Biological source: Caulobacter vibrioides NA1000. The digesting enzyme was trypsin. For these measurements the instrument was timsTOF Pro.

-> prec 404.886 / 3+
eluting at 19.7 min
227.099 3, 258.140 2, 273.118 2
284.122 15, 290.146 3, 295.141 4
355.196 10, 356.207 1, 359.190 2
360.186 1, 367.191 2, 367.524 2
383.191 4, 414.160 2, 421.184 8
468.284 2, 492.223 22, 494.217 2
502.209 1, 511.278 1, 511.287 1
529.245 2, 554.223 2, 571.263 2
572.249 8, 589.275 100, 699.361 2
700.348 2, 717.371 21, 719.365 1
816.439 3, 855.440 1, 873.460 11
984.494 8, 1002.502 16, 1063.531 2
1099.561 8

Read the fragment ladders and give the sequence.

Precursor record: m/z 404.886 | charge 3+ | neutral mass 1211.636 Da.

y fragments, read from the C-terminus, starting with one water and one proton (19.018):
y2 290.146: +271.128 = a gap that may be D + R (this step gives no order)
y3 421.184: +131.038 = M
y4 492.223: +71.039 = A
y5 589.275: +97.052 = P
y6 717.371: +128.096 = K
y7 816.439: +99.068 = V
y8 873.460: +57.021 = G
y9 1002.502: +129.042 = E
y10 1099.561: +97.059 = P
Final y -> MH+: 113.08 = L/I

Putting the steps together: LPEGVKPAM<gap 271.128>. This is not a full sequence. Each L may be isoleucine.

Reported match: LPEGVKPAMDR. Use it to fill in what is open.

DR accounts for the 271.128 gap (calc. 271.128).
Calculated mass 1211.633 Da; observed 1211.636 Da.

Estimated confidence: secure
Identified fragments:
y5: 589.28
y4: 492.22
y6: 717.37
y9: 1002.50
internal PEG: 284.12
y8: 873.46
y5-NH3: 572.25
y10: 1099.56
y3: 421.18
y9-H2O: 984.49
y5^2+: 295.14
internal PEGV: 383.19
y7: 816.44
y2: 290.15
y6-NH3: 700.35
y6^2+: 359.19
y10^3+ 13C: 367.52
y10^3+: 367.19
y2-NH3: 273.12
y5-H2O: 571.26
y6-H2O: 699.36
internal PEGVK: 511.29